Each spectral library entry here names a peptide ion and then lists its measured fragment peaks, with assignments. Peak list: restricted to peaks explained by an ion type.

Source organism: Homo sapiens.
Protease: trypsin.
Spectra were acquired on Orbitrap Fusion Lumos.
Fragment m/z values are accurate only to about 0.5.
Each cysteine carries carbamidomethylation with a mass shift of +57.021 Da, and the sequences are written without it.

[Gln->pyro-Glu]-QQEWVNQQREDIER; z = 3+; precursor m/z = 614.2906
159.12(285) = immonium W
175.20(121) = y1
212.18(64) = a2
223.15(27) = b2-17
240.13(315) = b2
341.26(32) = a3
352.18(57) = b3-17
369.18(211) = b3
370.23(32) = b3 isotope
417.31(134) = y3
473.45(83) = y7^2+
527.29(99) = a4
537.42(113) = y8^2+
555.33(146) = b4
582.22(86) = b9-18^2+ or b9-17^2+
594.38(618) = y9^2+
644.17(999) = y10^2+
654.25(29) = b5
655.60(29) = b10^2+
736.95(256) = y11^2+
801.41(110) = y12^2+
Certainty: 99%

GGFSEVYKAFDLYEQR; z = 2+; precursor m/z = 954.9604
303.20(407) = y2
432.30(186) = y3
460.15(289) = b5-18
478.24(225) = b5
577.29(169) = b6
595.26(211) = y4
708.53(620) = y5
739.47(226) = b13^2+
823.38(266) = y6
939.50(276) = b9
970.55(340) = y7
1041.56(999) = y8
1042.58(574) = y8 isotope
1169.66(604) = y9
1201.50(202) = b11
1332.68(415) = y10
1333.69(353) = y10 isotope
1431.80(174) = y11
Certainty: 99%

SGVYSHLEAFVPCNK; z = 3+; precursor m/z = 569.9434
145.15(126) = b2
147.19(37) = y1
244.14(106) = b3
259.75(66) = y4^2+
261.15(170) = y2
421.32(99) = y3
501.24(157) = y4-17
518.36(999) = y4
519.34(254) = y4 isotope
608.13(52) = y10^2+
617.33(81) = y5
764.45(45) = y6
835.52(102) = y7
873.39(60) = b8
944.54(165) = b9
945.60(67) = b9 isotope
947.53(136) = y8-17
948.45(66) = y8-17 isotope
964.73(74) = y8
1077.54(96) = y9
1078.57(60) = y9 isotope
1091.49(72) = b10
Certainty: 99%

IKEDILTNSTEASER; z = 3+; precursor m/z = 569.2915
175.10(335) = y1
242.21(109) = b2
371.23(181) = b3
391.22(304) = y3
462.34(999) = y4
463.30(322) = y4 isotope
486.45(227) = b4
591.39(933) = y5
592.38(349) = y5 isotope
599.43(342) = b5
692.41(501) = y6
693.52(222) = y6 isotope
712.55(232) = b6
779.51(442) = y7
780.48(98) = y7 isotope
813.49(114) = b7
876.43(106) = y8-17
893.49(304) = y8
894.39(93) = y8 isotope
Certainty: 99%